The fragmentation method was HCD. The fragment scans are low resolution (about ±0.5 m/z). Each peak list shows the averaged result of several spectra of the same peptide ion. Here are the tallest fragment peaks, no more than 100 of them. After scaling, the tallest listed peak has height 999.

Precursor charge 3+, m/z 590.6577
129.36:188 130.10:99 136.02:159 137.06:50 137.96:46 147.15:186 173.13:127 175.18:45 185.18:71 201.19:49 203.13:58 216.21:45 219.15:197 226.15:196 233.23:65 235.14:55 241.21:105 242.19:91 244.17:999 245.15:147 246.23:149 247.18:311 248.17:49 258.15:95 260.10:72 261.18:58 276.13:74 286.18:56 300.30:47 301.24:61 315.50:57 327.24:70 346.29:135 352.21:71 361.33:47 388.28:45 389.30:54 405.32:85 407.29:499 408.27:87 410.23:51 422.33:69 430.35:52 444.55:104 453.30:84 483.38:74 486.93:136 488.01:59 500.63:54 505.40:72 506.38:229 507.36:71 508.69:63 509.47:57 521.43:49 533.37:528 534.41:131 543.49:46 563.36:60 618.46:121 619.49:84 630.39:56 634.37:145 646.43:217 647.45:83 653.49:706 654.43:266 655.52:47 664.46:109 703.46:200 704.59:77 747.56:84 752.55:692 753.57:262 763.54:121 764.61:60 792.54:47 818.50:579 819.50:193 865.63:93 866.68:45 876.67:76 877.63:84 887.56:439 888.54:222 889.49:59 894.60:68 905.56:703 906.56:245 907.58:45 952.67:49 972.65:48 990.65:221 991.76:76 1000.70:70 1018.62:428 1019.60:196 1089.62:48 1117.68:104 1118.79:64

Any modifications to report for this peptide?
No, nothing to report.

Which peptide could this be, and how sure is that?
TRFQIGDSLVFVYPK
Confidence in the match: 99%

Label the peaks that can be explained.
147.15 y1, 244.17 y2, 407.29 y3, 506.38 y4, 653.49 y5, 327.24 y5++, 752.55 y6, 865.63 y7, 952.67 y8, 258.15 b2, 405.32 b3, 533.37 b4, 646.43 b5, 703.46 b6, 818.50 b7, 905.56 b8, 453.30 b8++, 1018.62 b9, 1117.68 b10, 226.15 y2-H2O, 389.30 y3-H2O, 241.21 b2-NH3, 388.28 b3-NH3, 887.56 b8-H2O, 444.55 b8-H2O++, 505.40 a4, 618.46 a5, 136.02 imm. Y, 408.27 y3 iso1, 507.36 y4 iso1, 647.45 b5 iso1, 654.43 y5 iso1, 704.59 b6 iso1, 753.57 y6 iso1, 819.50 b7 iso1, 866.68 y7 iso1, 888.54 b8-H2O iso1, 906.56 b8 iso1, 1019.60 b9 iso1, 1118.79 b10 iso1